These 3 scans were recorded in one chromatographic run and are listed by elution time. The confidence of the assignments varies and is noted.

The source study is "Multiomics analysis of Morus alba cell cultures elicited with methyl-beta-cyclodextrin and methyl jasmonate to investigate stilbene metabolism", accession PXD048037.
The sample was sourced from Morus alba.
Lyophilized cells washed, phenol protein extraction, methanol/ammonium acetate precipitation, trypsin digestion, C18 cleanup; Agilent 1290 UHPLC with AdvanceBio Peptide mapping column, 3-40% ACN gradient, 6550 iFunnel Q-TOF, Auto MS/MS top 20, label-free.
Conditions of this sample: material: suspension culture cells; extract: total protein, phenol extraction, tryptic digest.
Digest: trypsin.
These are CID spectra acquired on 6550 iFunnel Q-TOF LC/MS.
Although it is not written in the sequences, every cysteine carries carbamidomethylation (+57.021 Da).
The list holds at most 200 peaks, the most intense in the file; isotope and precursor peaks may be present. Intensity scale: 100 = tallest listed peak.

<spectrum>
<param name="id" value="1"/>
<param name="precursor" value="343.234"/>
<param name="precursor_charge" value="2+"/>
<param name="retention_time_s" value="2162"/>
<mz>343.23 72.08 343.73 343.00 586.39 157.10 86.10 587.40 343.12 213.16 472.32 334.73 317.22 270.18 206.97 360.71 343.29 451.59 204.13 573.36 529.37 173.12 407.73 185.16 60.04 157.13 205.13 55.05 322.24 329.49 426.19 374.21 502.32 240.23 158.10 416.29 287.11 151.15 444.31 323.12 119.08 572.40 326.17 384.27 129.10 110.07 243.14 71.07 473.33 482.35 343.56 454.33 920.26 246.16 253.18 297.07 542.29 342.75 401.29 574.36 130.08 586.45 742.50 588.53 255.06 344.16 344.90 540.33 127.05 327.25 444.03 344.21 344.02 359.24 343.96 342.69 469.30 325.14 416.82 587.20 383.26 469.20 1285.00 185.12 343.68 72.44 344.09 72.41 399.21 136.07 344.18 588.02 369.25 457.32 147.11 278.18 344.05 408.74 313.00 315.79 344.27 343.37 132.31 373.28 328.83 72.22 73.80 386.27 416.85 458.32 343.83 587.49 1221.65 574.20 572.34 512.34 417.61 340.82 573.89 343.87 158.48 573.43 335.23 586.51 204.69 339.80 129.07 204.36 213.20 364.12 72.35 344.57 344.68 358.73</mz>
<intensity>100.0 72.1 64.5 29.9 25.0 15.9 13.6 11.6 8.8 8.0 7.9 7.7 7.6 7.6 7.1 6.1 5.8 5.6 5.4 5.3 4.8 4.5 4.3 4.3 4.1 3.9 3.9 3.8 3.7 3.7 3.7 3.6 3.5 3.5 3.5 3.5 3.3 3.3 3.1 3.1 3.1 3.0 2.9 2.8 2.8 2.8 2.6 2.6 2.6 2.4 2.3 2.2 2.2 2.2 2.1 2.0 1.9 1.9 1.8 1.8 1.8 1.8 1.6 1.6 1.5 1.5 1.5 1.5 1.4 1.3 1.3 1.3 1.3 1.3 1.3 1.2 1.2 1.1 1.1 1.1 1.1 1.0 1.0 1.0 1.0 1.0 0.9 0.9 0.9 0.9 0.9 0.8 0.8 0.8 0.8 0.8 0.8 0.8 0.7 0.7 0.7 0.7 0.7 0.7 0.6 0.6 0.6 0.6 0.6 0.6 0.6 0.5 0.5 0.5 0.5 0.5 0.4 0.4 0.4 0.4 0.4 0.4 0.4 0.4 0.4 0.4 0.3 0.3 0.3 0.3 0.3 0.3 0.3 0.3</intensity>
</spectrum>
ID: VGLVIGK
Match confidence: 0.90
Other candidates: none found
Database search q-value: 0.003
Peak assignments: 72.08 imm(V), 86.10 imm(L/I), 129.10 a(2), 130.08 y(1)-NH3, 147.11 y(1), 157.10 b(2), 158.10 b(2) isotope, 185.16 internal LV-CO, 204.13 y(2), 213.16 internal LV, 270.18 b(3), 317.22 y(3), 334.73 precursor-NH3++, 335.23 precursor-NH3++ isotope, 343.23 precursor++, 369.25 b(4), 416.29 y(4), 512.34 y(5)-NH3, 529.37 y(5), 586.39 y(6)

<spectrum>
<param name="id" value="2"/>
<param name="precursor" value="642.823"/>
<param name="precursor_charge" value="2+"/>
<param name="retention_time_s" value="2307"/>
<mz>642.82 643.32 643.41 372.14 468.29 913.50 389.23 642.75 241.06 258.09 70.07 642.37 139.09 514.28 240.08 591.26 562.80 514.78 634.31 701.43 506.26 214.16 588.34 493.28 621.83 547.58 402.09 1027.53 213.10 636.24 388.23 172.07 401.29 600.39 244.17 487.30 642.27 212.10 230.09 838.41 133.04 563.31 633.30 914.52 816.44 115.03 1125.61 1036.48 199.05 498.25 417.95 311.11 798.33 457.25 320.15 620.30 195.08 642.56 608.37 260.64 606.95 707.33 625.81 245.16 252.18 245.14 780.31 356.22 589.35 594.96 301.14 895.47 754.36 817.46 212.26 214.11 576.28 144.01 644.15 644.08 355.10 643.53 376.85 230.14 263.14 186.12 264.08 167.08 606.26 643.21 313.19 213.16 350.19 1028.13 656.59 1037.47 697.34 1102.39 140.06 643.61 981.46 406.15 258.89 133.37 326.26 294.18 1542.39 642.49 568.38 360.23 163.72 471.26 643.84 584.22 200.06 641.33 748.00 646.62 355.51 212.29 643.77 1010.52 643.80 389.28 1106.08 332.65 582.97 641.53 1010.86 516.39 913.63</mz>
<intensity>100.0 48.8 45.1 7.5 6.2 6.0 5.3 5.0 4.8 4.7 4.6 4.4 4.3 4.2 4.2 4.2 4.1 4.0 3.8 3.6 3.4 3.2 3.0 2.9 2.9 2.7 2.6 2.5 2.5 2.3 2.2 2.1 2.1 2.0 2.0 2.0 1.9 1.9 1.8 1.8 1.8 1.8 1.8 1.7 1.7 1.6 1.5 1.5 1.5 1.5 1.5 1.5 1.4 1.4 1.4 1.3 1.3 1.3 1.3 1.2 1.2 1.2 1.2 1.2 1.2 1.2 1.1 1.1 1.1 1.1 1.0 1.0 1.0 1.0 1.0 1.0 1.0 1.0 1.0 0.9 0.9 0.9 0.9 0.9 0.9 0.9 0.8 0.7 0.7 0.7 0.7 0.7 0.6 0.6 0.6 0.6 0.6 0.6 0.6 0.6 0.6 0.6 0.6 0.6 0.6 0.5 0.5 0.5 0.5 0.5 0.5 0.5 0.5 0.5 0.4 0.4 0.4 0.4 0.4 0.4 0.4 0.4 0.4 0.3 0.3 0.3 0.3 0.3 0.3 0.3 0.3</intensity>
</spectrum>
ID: none found

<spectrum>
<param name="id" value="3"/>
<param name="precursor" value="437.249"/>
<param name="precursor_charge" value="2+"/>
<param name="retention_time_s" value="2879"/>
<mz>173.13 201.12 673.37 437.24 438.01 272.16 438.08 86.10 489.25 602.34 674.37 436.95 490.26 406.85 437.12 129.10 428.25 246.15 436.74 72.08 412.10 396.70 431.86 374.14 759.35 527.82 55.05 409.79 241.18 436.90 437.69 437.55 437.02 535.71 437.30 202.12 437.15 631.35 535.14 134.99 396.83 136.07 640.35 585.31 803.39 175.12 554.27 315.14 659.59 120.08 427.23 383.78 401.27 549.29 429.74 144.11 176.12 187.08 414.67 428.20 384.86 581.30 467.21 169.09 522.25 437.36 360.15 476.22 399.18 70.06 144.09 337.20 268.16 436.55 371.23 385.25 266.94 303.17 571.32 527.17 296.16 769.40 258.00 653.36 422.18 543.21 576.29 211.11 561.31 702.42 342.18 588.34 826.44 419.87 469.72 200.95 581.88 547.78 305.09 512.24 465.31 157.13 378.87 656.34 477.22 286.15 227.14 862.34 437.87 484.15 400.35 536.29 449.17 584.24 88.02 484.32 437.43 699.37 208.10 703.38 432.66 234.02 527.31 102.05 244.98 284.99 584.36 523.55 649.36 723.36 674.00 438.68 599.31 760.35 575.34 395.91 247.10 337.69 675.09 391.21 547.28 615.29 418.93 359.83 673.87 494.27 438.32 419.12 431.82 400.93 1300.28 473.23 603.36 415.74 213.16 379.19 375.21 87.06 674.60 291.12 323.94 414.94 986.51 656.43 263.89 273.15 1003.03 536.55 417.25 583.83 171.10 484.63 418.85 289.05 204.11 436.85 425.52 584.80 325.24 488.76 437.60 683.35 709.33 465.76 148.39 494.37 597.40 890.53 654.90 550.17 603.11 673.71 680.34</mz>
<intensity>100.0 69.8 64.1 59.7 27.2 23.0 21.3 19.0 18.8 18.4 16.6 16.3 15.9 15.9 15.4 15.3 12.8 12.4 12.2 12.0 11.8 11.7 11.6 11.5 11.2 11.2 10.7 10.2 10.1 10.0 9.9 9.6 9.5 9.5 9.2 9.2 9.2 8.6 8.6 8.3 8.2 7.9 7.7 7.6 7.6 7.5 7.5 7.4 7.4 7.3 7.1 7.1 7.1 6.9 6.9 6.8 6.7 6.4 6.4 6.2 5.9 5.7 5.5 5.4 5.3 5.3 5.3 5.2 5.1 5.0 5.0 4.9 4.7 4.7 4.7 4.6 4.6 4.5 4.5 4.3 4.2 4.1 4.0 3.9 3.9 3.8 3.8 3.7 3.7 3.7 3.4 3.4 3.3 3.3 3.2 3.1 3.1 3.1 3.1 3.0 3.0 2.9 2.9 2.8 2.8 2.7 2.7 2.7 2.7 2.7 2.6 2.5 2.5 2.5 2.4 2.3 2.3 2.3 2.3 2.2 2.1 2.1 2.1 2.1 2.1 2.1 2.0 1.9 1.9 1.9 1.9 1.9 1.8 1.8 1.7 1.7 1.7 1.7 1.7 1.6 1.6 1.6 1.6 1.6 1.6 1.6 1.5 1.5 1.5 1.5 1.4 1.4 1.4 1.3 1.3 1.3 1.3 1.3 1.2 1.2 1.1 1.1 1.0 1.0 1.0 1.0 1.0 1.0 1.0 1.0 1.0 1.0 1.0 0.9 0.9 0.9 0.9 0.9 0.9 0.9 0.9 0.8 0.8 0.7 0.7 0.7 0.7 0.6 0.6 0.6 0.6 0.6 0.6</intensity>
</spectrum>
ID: no confident match